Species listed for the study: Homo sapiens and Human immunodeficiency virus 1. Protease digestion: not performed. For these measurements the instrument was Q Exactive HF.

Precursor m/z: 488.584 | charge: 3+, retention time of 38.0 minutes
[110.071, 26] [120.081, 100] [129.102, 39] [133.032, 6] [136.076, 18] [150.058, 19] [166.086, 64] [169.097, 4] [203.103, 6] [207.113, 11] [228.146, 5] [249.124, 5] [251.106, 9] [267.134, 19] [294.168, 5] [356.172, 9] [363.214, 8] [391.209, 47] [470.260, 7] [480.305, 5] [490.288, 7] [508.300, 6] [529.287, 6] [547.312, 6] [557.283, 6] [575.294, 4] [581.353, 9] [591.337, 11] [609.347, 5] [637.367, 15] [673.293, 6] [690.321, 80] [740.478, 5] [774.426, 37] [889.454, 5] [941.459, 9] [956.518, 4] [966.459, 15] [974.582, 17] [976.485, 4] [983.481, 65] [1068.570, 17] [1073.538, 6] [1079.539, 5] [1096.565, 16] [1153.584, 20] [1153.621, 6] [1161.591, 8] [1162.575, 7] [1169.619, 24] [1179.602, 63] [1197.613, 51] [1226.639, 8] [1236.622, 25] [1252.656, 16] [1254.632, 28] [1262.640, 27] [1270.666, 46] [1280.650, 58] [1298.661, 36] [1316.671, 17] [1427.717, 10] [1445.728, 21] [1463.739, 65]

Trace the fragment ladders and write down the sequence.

Precursor m/z = 488.584, charge = 3+, neutral mass = 1462.730 Da.

The y ions, taken from the C-terminus, build up from water plus a proton (19.018):
y1 166.086: +147.068 = F
y2 267.134: +101.048 = T
y? 637.367: +370.233 = residues not identified by this step
y? 774.426: +137.059 = H
y? 889.454: +115.028 = D
y? 976.485: +87.031 = S
y? 1073.538: +97.053 = P
Remainder from the last y ion to MH+: 390.20 = residues not identified by this step

The b ladder begins at 1.007 (a proton) and is read from the N-terminus:
b2 228.146: +227.139 = a gap that fits A + R, or L/I + N, or Q + V (order open)
b3 391.209: +163.063 = Y
b5 575.294: +184.085 = a gap that fits P + S (order open)
b6 690.321: +115.027 = D
b8 983.481: +293.160 = a gap that fits H + R (order open)
b9 1096.565: +113.084 = L/I
b10 1197.613: +101.048 = T
b11 1298.661: +101.048 = T
From the final b ion to the whole peptide (MH+ minus water): 147.07 = F

From b 983.481, y 637.367 and the neutral mass: 156.10 = R

These steps get as far as (227.139 Da)YPSDHRLTTF, leaving the gaps open. Leu and Ile weigh the same, so both are written L.

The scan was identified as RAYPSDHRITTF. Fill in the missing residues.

227.139: RA, 227.138 by calculation
Calculated mass 1462.732 Da; observed 1462.730 Da.

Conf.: firm
Peak identities: 110.071: imm H, 120.081: imm F, 136.076: imm Y, 166.086: y1, 203.103: int. TT, 228.146: b2, 249.124: y2-18, 267.134: y2, 294.168: int. HR, 363.214: a3, 391.209: b3, 508.300: int. HRIT, 557.283: b5-18, 575.294: b5, 637.367: y5, 673.293: b6-17, 690.321: b6, 774.426: y6, 889.454: y7, 966.459: b8-17, 976.485: y8, 983.481: b8, 1068.570: a9, 1073.538: y9, 1079.539: b9-17, 1096.565: b9, 1169.619: a10, 1179.602: b10-18, 1197.613: b10, 1270.666: a11, 1280.650: b11-18, 1298.661: b11, 1463.739: parent